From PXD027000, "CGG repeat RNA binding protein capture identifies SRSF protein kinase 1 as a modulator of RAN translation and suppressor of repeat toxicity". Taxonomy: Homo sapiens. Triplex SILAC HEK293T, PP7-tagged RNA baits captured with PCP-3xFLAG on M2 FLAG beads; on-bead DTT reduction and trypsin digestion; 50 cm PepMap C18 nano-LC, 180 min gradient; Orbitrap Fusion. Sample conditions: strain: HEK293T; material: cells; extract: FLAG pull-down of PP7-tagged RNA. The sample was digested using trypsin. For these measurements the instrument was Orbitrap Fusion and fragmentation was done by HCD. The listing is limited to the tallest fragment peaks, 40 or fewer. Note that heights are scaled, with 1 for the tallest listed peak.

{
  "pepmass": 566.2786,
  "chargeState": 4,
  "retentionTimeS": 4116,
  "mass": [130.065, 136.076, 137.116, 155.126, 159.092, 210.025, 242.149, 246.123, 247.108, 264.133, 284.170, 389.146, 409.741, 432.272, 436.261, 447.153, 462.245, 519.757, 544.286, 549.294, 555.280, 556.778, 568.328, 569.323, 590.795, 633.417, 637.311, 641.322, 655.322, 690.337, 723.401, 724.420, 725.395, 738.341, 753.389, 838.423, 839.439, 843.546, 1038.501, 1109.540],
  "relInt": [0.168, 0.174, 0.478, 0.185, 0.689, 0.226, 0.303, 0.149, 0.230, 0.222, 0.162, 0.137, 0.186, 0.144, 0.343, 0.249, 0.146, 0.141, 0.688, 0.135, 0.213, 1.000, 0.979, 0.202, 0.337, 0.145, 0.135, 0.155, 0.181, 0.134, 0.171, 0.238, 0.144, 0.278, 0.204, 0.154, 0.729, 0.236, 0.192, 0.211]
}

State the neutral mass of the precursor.
2261.085 Da, from (m/z − 1.00728) × 4.

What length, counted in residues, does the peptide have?
The peptide is 19 residues long.

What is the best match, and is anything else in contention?
K(+8)LGEMWNNTAADDK(+8)QPYEK(+8)
How sure: 99%
Not ruled out: nothing close

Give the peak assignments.
155.126 y1
284.170 y2
544.286 y4
462.245 y7(2+)
1038.501 y8
519.757 y8(2+)
1109.540 y9
555.280 y9(2+)
590.795 y10(2+)
641.322 y11(2+)
436.261 b4
753.389 b6
137.116 y1-H2O
264.133 y4-NH3(2+)
655.322 y5-NH3
549.294 b5-H2O
725.395 a6
136.076 imm Y
159.092 imm W